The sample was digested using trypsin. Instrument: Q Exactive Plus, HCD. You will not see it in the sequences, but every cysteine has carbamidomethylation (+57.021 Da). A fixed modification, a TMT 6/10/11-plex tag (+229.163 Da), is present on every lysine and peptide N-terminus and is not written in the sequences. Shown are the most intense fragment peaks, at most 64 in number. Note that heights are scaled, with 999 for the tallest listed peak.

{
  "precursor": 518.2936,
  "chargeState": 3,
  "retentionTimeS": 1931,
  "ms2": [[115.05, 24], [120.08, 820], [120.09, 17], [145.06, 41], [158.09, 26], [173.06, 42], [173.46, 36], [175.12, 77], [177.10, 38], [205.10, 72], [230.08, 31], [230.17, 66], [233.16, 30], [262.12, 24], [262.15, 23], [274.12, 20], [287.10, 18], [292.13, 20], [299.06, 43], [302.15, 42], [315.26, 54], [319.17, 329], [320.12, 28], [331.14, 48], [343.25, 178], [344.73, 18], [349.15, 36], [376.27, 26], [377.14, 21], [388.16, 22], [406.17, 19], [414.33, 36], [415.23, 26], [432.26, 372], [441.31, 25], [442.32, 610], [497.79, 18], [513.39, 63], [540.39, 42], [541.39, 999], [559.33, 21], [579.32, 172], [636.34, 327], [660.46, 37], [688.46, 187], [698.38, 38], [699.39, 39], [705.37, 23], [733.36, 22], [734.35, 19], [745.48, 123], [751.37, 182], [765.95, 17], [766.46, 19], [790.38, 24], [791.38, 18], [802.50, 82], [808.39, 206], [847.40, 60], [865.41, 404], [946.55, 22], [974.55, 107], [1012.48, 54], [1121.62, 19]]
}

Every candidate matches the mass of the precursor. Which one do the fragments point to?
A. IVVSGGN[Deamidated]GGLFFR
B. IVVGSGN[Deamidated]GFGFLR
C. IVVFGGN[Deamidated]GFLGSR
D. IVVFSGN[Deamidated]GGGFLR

Selected: C, IVVFGGN[Deamidated]GFLGSR. Count the b and y ions that match: 5 for A, 5 for B, 18 for C and 7 for D.

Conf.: secure
Identified fragments:
115.05 → int. GG
120.08 → F immonium
145.06 → int. GS
158.09 → y1-NH3
173.06 → int. GN[Deamidated]
175.12 → y1
177.10 → int. FG-CO
205.10 → int. FG
230.08 → int. GGN[Deamidated]
230.17 → cleaved tag
262.12 → int. FGG
262.15 → y2
287.10 → int. GGN[Deamidated]G
302.15 → y3-NH3
315.26 → a1
319.17 → y3
320.12 → int. N[Deamidated]GF
343.25 → b1
377.14 → int. FGGN[Deamidated]
414.33 → a2
415.23 → y4-NH3
432.26 → y4
442.32 → b2
513.39 → a3
541.39 → b3
579.32 → y5
636.34 → y6
660.46 → a4
688.46 → b4
733.36 → y7-H2O
734.35 → y7-NH3
745.48 → b5
751.37 → y7
790.38 → y8-H2O
802.50 → b6
808.39 → y8
847.40 → y9-H2O
865.41 → y9
946.55 → a8
974.55 → b8
1012.48 → y10
1121.62 → b9